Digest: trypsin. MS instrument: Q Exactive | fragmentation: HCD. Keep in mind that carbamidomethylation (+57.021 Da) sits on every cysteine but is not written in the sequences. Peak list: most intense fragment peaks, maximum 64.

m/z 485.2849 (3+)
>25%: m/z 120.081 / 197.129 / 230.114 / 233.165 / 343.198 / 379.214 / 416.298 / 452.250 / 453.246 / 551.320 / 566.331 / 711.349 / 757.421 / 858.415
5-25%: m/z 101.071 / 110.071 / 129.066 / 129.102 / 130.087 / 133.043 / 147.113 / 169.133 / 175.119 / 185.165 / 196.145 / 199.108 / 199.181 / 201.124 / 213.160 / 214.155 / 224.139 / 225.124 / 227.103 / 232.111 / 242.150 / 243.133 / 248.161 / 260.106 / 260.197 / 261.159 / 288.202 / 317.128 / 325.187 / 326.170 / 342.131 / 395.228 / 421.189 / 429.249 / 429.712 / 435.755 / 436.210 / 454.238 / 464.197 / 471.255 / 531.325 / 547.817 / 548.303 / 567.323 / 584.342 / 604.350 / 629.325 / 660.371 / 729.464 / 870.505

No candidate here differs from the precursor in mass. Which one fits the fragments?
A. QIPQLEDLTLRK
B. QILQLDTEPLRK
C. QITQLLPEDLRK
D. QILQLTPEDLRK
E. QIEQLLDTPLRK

C - QITQLLPEDLRK.

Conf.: 99%
Assignments: 757.421 [y6], 379.214 [y6++], 416.298 [y3], 230.114 [int(TQ)], 453.246 [b4-H2O], 566.331 [b5-H2O], 343.198 [b3], 129.102 [y1-H2O], 147.113 [y1], 214.155 [a2], 471.255 [b4], 531.325 [y4], 242.150 [b2], 660.371 [y5], 130.087 [y1-NH3], 326.170 [b3-NH3], 584.342 [b5], 227.103 [int(PE)], 325.187 [b3-H2O], 101.071 [a1], 224.139 [b2-H2O], 870.505 [y7], 199.108 [int(PE-CO)], 547.817 [y9-NH3++], 342.131 [int(PED)], 435.755 [y7++], 225.124 [b2-NH3]